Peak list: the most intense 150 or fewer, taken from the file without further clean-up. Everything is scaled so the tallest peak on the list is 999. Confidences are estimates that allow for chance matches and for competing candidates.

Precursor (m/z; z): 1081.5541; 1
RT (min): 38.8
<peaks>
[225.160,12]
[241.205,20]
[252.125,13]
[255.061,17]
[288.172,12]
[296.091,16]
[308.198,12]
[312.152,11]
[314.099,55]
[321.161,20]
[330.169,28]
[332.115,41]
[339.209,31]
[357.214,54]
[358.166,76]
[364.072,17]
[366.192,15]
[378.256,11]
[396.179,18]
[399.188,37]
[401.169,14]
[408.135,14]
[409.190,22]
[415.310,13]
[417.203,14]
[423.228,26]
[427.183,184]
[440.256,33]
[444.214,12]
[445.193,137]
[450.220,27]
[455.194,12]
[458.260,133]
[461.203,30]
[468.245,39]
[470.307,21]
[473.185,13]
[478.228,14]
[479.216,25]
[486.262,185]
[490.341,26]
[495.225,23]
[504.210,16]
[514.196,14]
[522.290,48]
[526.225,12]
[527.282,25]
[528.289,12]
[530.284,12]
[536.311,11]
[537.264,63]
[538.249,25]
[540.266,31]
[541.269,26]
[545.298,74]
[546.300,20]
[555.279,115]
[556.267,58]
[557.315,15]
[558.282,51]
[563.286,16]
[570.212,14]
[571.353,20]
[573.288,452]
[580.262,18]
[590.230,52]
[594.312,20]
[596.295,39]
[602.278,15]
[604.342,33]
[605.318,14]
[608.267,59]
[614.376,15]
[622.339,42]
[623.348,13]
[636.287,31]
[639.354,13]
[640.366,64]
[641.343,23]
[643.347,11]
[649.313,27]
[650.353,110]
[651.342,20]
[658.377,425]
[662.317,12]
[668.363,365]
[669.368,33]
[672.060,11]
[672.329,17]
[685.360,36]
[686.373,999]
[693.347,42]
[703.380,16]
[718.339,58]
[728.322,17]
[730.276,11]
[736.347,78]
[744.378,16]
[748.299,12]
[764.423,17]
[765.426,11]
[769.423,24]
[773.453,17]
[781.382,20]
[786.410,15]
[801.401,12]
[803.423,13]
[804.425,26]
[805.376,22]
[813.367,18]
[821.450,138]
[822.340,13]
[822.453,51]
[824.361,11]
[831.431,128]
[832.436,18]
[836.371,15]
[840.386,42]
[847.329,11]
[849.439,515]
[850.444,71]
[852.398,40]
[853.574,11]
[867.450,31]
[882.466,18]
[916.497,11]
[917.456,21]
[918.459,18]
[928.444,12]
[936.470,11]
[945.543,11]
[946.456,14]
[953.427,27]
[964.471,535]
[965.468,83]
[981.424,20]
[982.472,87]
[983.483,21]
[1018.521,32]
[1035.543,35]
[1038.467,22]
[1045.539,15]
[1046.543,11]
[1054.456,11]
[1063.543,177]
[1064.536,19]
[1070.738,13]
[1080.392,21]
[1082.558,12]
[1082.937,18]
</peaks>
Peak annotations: {"312.15": "int(ESI-H2O)", "314.10": "int(DES-H2O)", "330.17": "int(ESI)", "332.12": "int(DES)", "357.21": "b(3)", "358.17": "int(LDE)", "396.18": "y(3)", "445.19": "int(LDES)", "458.26": "a(4)", "468.25": "b(4)-H2O", "479.22": "int(SIYD)", "486.26": "b(4)", "545.30": "a(5)", "546.30": "a(5) isotope", "555.28": "b(5)-H2O", "556.27": "b(5)-NH3", "573.29": "b(5)", "596.30": "y(5)", "658.38": "a(6)", "668.36": "b(6)-H2O", "669.37": "b(6)-H2O isotope", "686.37": "b(6)", "821.45": "a(7)", "822.34": "y(7)-H2O", "822.45": "a(7) isotope", "831.43": "b(7)-H2O", "832.44": "b(7)-H2O isotope", "849.44": "b(7)", "850.44": "b(7) isotope", "936.47": "a(8)", "946.46": "b(8)-H2O", "964.47": "b(8)", "965.47": "b(8) isotope", "1063.54": "parent-H2O", "1064.54": "parent-H2O isotope"}
Rank 1: KLDESIYDV (confidence 0.99)
Precursor error: +11.9 ppm
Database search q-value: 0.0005
Source protein: Striatin-3 (STRN3, Q13033)
Location: 767-775
Order taken from the database: K1-D3

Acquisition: This one is from Homo sapiens. Sample details: material: pancreatic islets; clinical group: non-diabetic donor; treatment: none (untreated); extract: HLA class I-bound peptides (W6/32 immunoprecipitation). Peptides analyzed as is, no protease digest. Instrument for these spectra: timsTOF SCP.